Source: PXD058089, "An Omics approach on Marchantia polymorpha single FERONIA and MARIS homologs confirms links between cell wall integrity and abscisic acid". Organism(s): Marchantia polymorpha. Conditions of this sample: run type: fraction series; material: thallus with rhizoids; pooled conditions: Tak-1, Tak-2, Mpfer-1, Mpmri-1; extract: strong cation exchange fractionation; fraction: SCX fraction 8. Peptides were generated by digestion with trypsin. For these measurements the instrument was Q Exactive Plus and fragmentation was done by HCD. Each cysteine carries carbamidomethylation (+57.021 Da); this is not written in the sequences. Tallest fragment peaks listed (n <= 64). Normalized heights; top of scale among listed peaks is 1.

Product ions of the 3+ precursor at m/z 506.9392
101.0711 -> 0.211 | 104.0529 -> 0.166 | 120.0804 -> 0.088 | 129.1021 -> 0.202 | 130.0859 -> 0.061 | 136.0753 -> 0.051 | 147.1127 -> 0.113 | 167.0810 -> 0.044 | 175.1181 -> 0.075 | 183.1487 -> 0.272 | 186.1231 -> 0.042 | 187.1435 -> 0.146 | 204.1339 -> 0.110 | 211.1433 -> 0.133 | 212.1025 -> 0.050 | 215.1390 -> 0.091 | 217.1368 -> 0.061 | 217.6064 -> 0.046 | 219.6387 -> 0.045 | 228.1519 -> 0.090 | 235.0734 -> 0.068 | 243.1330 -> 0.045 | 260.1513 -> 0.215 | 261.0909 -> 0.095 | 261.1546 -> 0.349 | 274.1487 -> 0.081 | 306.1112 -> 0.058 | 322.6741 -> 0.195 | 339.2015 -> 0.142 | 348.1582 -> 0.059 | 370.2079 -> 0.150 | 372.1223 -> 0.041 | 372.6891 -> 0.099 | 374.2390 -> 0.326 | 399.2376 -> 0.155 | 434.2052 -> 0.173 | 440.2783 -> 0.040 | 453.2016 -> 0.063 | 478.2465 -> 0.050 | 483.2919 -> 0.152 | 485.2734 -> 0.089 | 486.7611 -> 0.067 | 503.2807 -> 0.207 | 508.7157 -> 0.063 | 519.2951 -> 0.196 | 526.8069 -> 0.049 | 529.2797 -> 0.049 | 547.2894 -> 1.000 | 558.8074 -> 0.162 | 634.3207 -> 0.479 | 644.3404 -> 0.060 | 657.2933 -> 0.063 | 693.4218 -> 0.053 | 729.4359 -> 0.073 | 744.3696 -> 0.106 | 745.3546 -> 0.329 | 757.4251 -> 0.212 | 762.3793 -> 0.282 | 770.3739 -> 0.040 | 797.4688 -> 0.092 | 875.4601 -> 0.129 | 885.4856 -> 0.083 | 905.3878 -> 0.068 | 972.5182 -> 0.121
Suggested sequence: KASM(ox)IPLQMELGGK
Certainty: 0.99
Molecular formula: C65H115N17O20S2; Mass error: +0.8 ppm; Observed mass: 1517.796 Da; Residues the ladder does not order: K1-M4
Annotation: 101.0711 immonium Q, 104.0529 immonium M, 129.1021 y1-H2O, 130.0859 y1-NH3, 147.1127 y1, 183.1487 int(IP-CO), 186.1231 y2-H2O, 204.1339 y2, 211.1433 int(IP), 215.1390 int(EL-CO), 217.6064 b4 2+, 235.0734 int(SM(ox)), 243.1330 int(EL), 261.0909 int(ME), 261.1546 y3, 274.1487 b5 2+, 306.1112 int(ASM(ox)), 322.6741 b6 2+, 339.2015 int(PLQ), 348.1582 int(SM(ox)I), 370.2079 b7-H2O 2+, 372.6891 y7-H2O 2+, 374.2390 y4, 434.2052 b4, 478.2465 y9-NH3 2+, 483.2919 b5-CH4SO, 485.2734 y5-H2O, 486.7611 y9 2+, 503.2807 y5, 519.2951 a5, 529.2797 b5-H2O, 547.2894 b5, 634.3207 y6, 644.3404 b6, 729.4359 a7, 744.3696 y7-H2O, 745.3546 y7-NH3, 757.4251 b7, 762.3793 y7, 875.4601 y8, 885.4856 b8, 972.5182 y9